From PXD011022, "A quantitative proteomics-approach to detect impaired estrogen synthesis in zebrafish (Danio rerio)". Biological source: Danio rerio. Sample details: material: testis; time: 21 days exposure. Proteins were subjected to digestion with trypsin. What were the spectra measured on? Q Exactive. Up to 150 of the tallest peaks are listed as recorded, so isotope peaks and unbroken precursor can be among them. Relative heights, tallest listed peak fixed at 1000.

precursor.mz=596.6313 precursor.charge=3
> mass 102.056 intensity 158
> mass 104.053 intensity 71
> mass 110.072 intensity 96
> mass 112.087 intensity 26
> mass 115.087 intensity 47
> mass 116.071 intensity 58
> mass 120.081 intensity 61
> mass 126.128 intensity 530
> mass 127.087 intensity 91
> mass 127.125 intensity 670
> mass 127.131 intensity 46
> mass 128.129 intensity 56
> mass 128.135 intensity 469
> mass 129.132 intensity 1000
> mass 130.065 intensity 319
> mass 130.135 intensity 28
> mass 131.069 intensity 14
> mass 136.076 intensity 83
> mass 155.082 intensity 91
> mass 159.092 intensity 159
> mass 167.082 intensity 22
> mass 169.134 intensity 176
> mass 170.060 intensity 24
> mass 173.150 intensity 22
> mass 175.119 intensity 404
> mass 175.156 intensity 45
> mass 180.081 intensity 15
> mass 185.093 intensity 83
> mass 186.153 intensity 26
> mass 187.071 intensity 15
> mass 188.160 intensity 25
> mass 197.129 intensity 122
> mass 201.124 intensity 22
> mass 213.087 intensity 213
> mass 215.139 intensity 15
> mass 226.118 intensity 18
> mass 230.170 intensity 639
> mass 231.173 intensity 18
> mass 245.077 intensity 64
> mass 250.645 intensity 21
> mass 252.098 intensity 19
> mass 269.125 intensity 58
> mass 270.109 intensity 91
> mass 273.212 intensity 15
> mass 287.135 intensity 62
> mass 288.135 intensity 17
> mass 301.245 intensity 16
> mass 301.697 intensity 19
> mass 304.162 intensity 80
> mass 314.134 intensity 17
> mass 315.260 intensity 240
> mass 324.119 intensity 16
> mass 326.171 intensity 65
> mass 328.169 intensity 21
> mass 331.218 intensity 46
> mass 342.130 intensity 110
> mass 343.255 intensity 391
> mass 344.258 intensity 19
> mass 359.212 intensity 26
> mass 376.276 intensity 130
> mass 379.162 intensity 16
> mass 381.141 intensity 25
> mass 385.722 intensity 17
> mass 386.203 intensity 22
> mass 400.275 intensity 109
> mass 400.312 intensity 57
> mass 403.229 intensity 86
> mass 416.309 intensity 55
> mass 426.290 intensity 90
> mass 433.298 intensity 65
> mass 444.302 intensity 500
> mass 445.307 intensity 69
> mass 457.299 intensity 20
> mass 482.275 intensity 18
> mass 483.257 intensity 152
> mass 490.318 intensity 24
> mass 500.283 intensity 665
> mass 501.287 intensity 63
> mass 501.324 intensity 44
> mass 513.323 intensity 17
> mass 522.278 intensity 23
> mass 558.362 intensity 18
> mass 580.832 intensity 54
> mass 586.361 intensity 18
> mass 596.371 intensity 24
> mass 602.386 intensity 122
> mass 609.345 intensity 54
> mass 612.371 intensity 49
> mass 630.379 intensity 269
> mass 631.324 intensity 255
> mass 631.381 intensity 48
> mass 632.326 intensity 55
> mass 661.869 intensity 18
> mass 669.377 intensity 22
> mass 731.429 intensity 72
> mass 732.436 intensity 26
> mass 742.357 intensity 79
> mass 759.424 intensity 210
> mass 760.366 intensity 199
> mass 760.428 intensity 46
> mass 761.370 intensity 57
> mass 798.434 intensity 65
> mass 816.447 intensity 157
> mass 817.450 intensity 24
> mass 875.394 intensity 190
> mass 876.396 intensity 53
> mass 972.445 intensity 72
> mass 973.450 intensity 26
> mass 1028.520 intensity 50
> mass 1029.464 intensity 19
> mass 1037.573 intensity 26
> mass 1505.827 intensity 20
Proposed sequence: [+229.1629]-ITWEGPN[+0.9840]EMPVER
Estimated probability: 0.99
Other contenders: none
Elemental formula: C76[13C]4H123N18[15N]O25S
Mass error: -2.3 ppm
Intensity explained: 84%
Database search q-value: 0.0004
Protein's organism: Danio rerio
Ions assigned: 175.12 y1 | 304.16 y2 | 403.23 y3 | 500.28 y4 | 250.65 y4++ | 631.32 y5 | 760.37 y6 | 875.39 y7 | 972.45 y8 | 1029.46 y9 | 343.26 b1 | 444.30 b2 | 630.38 b3 | 759.42 b4 | 816.45 b5 | 1028.52 b7 | 287.14 y2-NH3 | 386.20 y3-NH3 | 482.28 y4-H2O | 483.26 y4-NH3 | 742.36 y6-H2O | 426.29 b2-H2O | 612.37 b3-H2O | 798.43 b5-H2O | 315.26 a1 | 416.31 a2 | 602.39 a3 | 731.43 a4 | 127.09 GP-CO internal | 155.08 GP internal | 169.13 PV-CO internal | 185.09 PN[+0.9840]-CO internal | 187.07 EG internal | 197.13 PV internal | 213.09 PN[+0.9840] internal | 245.08 N[+0.9840]E internal | 270.11 GPN[+0.9840] internal | 288.14 TW internal | 324.12 PN[+0.9840]E-H2O internal | 326.17 PVE internal | 328.17 MPV internal | 342.13 PN[+0.9840]E internal | 102.06 imm E | 104.05 imm M | 112.09 imm R-NH3 | 159.09 imm W | 230.17 intact tag | 126.13 reporter ion | 127.13 reporter ion | 127.13 reporter ion | 128.13 reporter ion | 128.14 reporter ion | 129.13 reporter ion | 130.14 reporter ion | 231.17 intact tag iso1 | 344.26 b1 iso1 | 445.31 b2 iso1 | 501.29 y4 iso1 | 631.38 b3 iso1 | 632.33 y5 iso1 | 732.44 a4 iso1 | 760.43 b4 iso1 | 761.37 y6 iso1 | 817.45 b5 iso1 | 876.40 y7 iso1 | 973.45 y8 iso1